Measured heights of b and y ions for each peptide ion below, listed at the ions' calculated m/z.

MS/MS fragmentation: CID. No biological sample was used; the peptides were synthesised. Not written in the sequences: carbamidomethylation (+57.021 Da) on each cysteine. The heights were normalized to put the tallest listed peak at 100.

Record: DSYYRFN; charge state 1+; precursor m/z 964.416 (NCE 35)
280.129 1 y2
366.130 1 b3
436.230 1 y3
529.193 1 b4
599.294 1 y4
685.294 18 b5
762.357 2 y5
832.362 64 b6
849.389 100 y6

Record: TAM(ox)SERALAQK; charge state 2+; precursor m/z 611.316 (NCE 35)
173.092 1 b2
275.171 19 y2
320.127 4 b3
346.208 46 y3
382.174 4 b7^2
407.159 5 b4
438.716 10 b8^2
451.756 10 y8^2
459.293 10 y4
474.234 16 b9^2
525.274 77 y9^2
530.330 13 y5
536.202 9 b5
538.264 16 b10^2
560.793 23 y10^2
686.431 35 y6
692.303 14 b6
763.340 18 b7
815.473 7 y7
876.424 88 b8
902.505 27 y8
947.461 100 b9
1049.541 8 y9
1075.520 73 b10

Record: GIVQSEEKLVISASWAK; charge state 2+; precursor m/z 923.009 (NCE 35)
270.181 2 b3
398.240 4 b4
404.229 19 y3
431.245 2 y8^2
436.230 3 b8^2
485.272 9 b5
487.787 4 y9^2
491.261 28 y4
542.306 2 b10^2
562.298 18 y5
598.848 9 b11^2
614.314 17 b6
616.356 6 y11^2
649.330 100 y6
677.882 9 b13^2
721.398 15 b14^2
724.393 16 y13^2
743.357 19 b7
762.414 86 y7
788.422 52 y14^2
814.438 21 b15^2
837.957 58 y15^2
861.483 82 y8
871.452 10 b8
894.499 37 y16^2
974.567 77 y9
984.536 60 b9
1083.604 82 b10
1102.662 58 y10
1196.688 74 b11
1231.704 59 y11
1283.721 14 b12
1354.758 16 b13
1360.747 29 y12
1441.790 13 b14
1447.779 52 y13
1575.838 9 y14
1627.869 8 b15
1674.906 1 y15
1698.906 13 b16

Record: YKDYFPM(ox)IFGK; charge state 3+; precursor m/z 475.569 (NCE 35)
147.113 1 y1
176.105 1 y3^2
204.100 2 b3^2
204.134 2 y2
232.647 1 y4^2
285.632 1 b4^2
292.166 2 b2
306.165 1 y5^2
351.203 7 y3
354.691 100 y6^2
359.166 17 b5^2
407.692 5 b6^2
428.225 11 y7^2
464.287 18 y4
481.210 1 b7^2
537.752 3 b8^2
567.270 4 y9^2
570.256 7 b4
611.286 13 b9^2
611.322 13 y5
631.318 5 y10^2
639.797 1 b10^2
708.375 54 y6
717.324 39 b5
814.377 1 b6
855.443 1 y7
961.412 1 b7
1074.496 1 b8
1133.534 1 y9

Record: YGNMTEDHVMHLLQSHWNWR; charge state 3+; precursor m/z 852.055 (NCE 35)
331.164 1 y4^2
335.135 10 b3
361.198 4 y2
399.693 3 y5^2
443.209 3 y6^2
466.175 4 b4
475.241 10 y3
507.239 3 y7^2
524.214 1 b9^2
563.781 6 y8^2
567.223 3 b5
589.734 1 b10^2
620.323 13 y9^2
658.263 18 b11^2
661.320 27 y4
688.852 18 y10^2
696.266 4 b6
714.805 32 b12^2
754.372 14 y11^2
771.347 26 b13^2
798.379 61 y5
803.907 13 y12^2
811.293 9 b7
835.377 25 b14^2
872.436 52 y13^2
878.893 7 b15^2
885.411 30 y6
929.950 44 y14^2
947.422 11 b16^2
948.352 10 b8
994.471 40 y15^2
1013.470 33 y7
1040.462 21 b17^2
1044.995 100 y16^2
1047.420 7 b9
1110.515 33 y17^2
1126.554 24 y8
1167.536 10 y18^2
1178.460 10 b10
1190.523 8 b19^2
1196.047 8 y19^2
1239.638 6 y9
1315.519 7 b11
1376.697 4 y10
1428.604 3 b12
1507.738 3 y11
1541.688 3 b13
1606.806 1 y12
1669.746 1 b14
1756.778 1 b15